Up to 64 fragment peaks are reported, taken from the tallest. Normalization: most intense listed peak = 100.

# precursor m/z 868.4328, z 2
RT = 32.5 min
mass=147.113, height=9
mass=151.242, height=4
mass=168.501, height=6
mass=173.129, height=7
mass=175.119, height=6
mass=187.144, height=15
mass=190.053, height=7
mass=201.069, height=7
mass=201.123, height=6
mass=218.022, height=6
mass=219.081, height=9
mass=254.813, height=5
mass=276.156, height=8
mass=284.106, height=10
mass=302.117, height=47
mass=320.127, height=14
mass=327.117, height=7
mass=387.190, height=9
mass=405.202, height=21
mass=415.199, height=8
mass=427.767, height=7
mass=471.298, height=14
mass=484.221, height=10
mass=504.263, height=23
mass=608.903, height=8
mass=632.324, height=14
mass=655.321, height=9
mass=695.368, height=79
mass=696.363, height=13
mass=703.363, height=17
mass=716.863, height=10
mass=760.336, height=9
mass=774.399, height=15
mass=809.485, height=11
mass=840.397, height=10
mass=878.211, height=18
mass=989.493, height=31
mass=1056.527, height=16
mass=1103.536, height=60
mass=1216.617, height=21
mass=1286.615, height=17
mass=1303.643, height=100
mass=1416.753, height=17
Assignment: MSTISLNNTAAQVEEK
Est. probability: 0.99
Next best: -
Modified residues: none | Chemical formula: C71H122N20O28S | Calculated mass: 1734.8458 Da | Mass error: +3.0 ppm | Bond coverage: 13 of 15 | Order taken from the database: M1-S2, N8-T9
Peaks accounted for: 147.113: y1, 173.129: int(IS-CO), 201.069: b2-H2O, 201.123: int(IS), 219.081: b2, 276.156: y2, 302.117: b3-H2O, 320.127: b3, 387.190: y3-H2O, 405.202: y3, 415.199: b4-H2O, 504.263: y4, 632.324: y5, 703.363: y6, 774.399: y7, 989.493: y9, 1103.536: y10, 1216.617: y11, 1286.615: y12-NH3, 1303.643: y12

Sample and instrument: In terms of species, the sample is from Arabidopsis thaliana. Peptides were produced with trypsin as the protease.